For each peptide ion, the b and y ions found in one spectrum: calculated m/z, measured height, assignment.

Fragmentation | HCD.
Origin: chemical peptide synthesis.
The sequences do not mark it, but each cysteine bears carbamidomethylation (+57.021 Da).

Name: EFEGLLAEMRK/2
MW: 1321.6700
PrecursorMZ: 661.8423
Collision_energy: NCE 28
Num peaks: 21
147.113 3 y1
277.118 24 b2
303.214 5 y2
374.213 6 y6++
406.161 7 b3
430.755 3 y7++
434.254 19 y3
459.265 18 y8++
463.182 10 b4
523.787 33 y9++
563.297 28 y4
576.266 13 b5
597.321 21 y10++
634.334 86 y5
689.350 5 b6
747.418 100 y6
760.388 3 b7
860.502 18 y7
917.524 65 y8
1046.566 50 y9
1176.572 3 b10

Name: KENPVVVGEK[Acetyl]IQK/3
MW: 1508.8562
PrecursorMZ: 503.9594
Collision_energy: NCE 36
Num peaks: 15
147.113 56 y1
258.145 35 b2
275.171 19 y2
284.658 6 b5++
372.188 59 b3
388.255 23 y3
469.241 53 b4
558.361 17 y4
568.309 62 b5
667.377 64 b6
687.404 13 y5
691.388 5 y12++
744.425 100 y6
843.493 47 y7
942.562 26 y8

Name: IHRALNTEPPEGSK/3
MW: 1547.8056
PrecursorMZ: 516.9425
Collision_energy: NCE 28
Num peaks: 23
147.113 2 y1
251.150 6 b2
291.166 5 y3
296.190 4 b5++
307.661 34 y6++
353.211 14 b6++
403.735 23 b7++
407.251 1 b3
420.209 1 y4
468.257 55 b8++
478.288 2 b4
516.783 15 b9++
591.373 6 b5
614.314 100 y6
629.831 2 b11++
649.839 17 y12++
705.415 8 b6
718.368 18 y13++
743.357 6 y7
806.463 5 b7
844.405 5 y8
935.506 15 b8
958.448 2 y9

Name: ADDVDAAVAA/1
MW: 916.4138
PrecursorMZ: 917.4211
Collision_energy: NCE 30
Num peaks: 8
161.092 4 y2
187.071 14 b2
302.098 48 b3
401.167 50 b4
516.194 46 b5
587.231 74 b6
658.268 100 b7
757.336 26 b8

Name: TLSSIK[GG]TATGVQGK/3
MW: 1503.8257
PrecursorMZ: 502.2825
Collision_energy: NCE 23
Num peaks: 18
147.113 3 y1
204.134 3 y2
215.139 33 b2
295.169 3 y6++
302.171 2 b3
332.193 3 y3
372.716 1 b6++
431.261 2 y4
458.759 2 b8++
488.283 13 y5
558.822 6 y10++
589.330 26 y6
602.338 7 y11++
645.854 100 y12++
660.367 9 y7
702.396 8 y13++
761.415 16 y8
1003.553 2 y9